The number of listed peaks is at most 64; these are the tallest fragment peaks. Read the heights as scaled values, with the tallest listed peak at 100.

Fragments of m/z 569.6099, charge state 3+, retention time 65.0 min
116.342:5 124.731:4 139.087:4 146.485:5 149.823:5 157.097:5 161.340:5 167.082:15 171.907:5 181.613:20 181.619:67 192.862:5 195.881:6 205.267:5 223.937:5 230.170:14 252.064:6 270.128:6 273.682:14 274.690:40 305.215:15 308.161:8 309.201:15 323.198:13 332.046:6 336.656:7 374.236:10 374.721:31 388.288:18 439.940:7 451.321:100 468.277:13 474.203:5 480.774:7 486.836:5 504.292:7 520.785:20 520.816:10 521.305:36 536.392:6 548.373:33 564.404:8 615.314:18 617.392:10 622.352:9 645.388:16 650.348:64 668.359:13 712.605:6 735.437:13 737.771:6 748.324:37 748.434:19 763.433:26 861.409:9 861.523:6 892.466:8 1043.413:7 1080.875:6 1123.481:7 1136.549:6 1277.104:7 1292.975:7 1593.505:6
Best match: (tmtpro)-S(ph)FELMS(ph)PK(tmtpro)
Estimated probability: 99%
PTMs: a TMTpro tag on the N-terminus, phosphorylation on S1, phosphorylation on S6 and a TMTpro tag on K8
Theoretical neutral mass: 1705.8049 Da
Precursor mass error: +1.8 ppm
Explained intensity: 47%
Backbone bonds with an ion: 4 of 7
From protein: Dual 3',5'-cyclic-AMP and -GMP phosphodiesterase 11A (Pde11a, P0C1Q2)
Precursor neutral mass: 1705.808 Da
Residues whose order the peaks leave open: S1-E3, M5-S6
Interpreted peaks:
274.690,y2^2
305.215,cleaved tag
309.201,y3-H3PO4^2
374.721,y4-H3PO4^2
451.321,y1
521.305,b2-H3PO4
548.373,y2
617.392,y3-H3PO4
650.348,b3-H3PO4
748.324,b3
748.434,y4-H3PO4
763.433,b4-H3PO4
861.409,b4
861.523,y5-H3PO4

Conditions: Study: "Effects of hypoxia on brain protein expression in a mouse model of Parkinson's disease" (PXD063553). Derived from Mus musculus. The study tests whether chronic continuous hypoxia (11% oxygen) prevents neurodegeneration in a mouse Parkinson's disease model made by intrastriatal injection of alpha-synuclein preformed fibrils, with alpha-synuclein monomer as the control. Substantia nigra proteomes and phosphoproteomes from four groups (monomer or fibril injection, each under normoxia or hypoxia) were quantified by TMTpro multiplexing. Experimental condition: strain: C57BL/6J; material: substantia nigra; extract: phosphopeptide enrichment (Fe-NTA); method: TMTpro multiplex, Orbitrap LC-MS/MS; mixed conditions: alpha-synuclein monomer or preformed fibril injection, normoxia (21% oxygen) or hypoxia (11% oxygen). The digest was prepared with trypsin. Tandem mass spectra were obtained by HCD.